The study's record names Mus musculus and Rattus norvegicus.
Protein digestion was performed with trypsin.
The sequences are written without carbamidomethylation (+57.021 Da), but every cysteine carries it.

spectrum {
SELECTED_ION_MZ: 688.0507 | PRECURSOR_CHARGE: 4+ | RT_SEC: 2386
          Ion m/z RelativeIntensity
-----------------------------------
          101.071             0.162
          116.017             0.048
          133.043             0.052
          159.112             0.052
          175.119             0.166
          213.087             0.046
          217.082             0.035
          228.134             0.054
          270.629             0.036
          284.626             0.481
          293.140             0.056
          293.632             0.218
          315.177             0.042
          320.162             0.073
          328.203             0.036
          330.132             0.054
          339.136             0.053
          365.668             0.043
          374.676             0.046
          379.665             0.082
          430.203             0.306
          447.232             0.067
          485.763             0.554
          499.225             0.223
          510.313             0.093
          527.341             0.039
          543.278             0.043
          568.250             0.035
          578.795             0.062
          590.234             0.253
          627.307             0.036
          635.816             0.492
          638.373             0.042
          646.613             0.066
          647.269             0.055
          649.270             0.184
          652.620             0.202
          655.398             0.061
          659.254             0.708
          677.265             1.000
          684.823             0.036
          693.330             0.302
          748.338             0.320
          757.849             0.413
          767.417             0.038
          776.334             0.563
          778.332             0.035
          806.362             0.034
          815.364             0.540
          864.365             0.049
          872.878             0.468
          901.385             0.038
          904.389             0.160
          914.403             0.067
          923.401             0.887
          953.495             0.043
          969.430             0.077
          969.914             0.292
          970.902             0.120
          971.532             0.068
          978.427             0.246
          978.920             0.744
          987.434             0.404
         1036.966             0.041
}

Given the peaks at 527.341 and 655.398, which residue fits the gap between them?
The difference is 128.057, which corresponds to glutamine (Q), residue mass 128.059.

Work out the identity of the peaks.
- 175.119: y1 +R
- 527.341: y4 +PVR
- 655.398: y5 +Q
- 328.203: y5(2+)
- 485.763: y7(2+) +WE
- 543.278: y8(2+) +D
- 578.795: y9(2+) +A
- 635.816: y10(2+) +N
- 693.330: y11(2+) +D
- 757.849: y12(2+) +E
- 815.364: y13(2+) +D
- 872.878: y14(2+) +D
- 923.401: y15(2+) +T
- 987.434: y16(2+) +Q
- 1036.966: y17(2+) +V
- 315.177: b3 +RSA
- 430.203: b4 +D
- 590.234: b5 +C
- 677.265: b6 +S
- 339.136: b6(2+)
- 776.334: b7 +V
- 904.389: b8 +Q
- 510.313: y4-NH3
- 638.373: y5-NH3
- 767.417: y6-NH3
- 953.495: y7-NH3
- 627.307: y10-NH3(2+)
- 684.823: y11-NH3(2+)
- 806.362: y13-H2O(2+)
- 864.365: y14-NH3(2+)
- 914.403: y15-H2O(2+)
- 978.427: y16-H2O(2+)
- 978.920: y16-NH3(2+)
- 659.254: b6-H2O
- 330.132: b6-H2O(2+)
- 379.665: b7-H2O(2+)
- 649.270: a6
- 748.338: a7
- 217.082: internal-TD
- 228.134: internal-VQ
- 101.071: imm. Q
- 133.043: imm. C(cam)

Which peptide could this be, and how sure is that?
RSADCSVQTDDEDNADWEQPVRR 99%

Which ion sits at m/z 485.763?
At m/z 485.763: y7(2+), corresponding to the last 7 residues (WEQPVRR), charge 2+.

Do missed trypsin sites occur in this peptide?
Yes, 2: after R1 and R22.

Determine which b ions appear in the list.
b3, b4, b5, b6, b7 and b8.